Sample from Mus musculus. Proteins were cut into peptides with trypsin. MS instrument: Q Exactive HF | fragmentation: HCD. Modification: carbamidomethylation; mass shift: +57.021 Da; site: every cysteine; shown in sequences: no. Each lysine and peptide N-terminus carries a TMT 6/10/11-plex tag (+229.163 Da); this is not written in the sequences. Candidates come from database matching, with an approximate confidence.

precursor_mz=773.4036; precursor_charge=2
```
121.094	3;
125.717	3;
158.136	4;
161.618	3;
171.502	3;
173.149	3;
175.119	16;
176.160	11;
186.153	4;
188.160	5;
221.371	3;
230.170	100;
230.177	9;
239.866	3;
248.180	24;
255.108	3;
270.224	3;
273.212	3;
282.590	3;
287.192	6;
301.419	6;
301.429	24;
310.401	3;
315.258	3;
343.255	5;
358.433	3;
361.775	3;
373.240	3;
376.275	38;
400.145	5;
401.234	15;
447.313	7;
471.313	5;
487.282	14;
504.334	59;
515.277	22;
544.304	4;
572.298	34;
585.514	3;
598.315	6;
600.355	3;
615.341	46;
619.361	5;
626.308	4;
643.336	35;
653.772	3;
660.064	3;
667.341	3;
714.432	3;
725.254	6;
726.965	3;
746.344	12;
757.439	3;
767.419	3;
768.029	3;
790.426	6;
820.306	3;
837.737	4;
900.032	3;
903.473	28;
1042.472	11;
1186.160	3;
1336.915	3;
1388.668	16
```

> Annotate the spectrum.
* 376.28 = y1 +K
* 447.31 = y2 +A
* 504.33 = y3 +G
* 619.36 = y4 +D
* 790.43 = y6 +GN
* 903.47 = y7 +P[Oxidation]
* 287.19 = b1 +G
* 401.23 = b2 +N
* 515.28 = b3 +N
* 572.30 = b4 +G
* 643.34 = b5 +A
* 1042.47 = b9
* 626.31 = b5-NH3
* 373.24 = a2
* 487.28 = a3
* 544.30 = a4
* 615.34 = a5
* 400.15 = int. P[Oxidation]GND
* 230.17 = cleaved tag

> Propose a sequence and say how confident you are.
{"GNNGAP[Oxidation]GNDGAK": 0.90}

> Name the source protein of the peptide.
Collagen alpha-1(I) chain (Col1a1, P11087), residues 687 to 698.

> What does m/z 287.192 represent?
Ion: b1. m/z: 287.192. Corresponds to the first residue (G), charge 1+.

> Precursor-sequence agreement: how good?
Against the calculated m/z of 773.4047, the error is -1.4 ppm.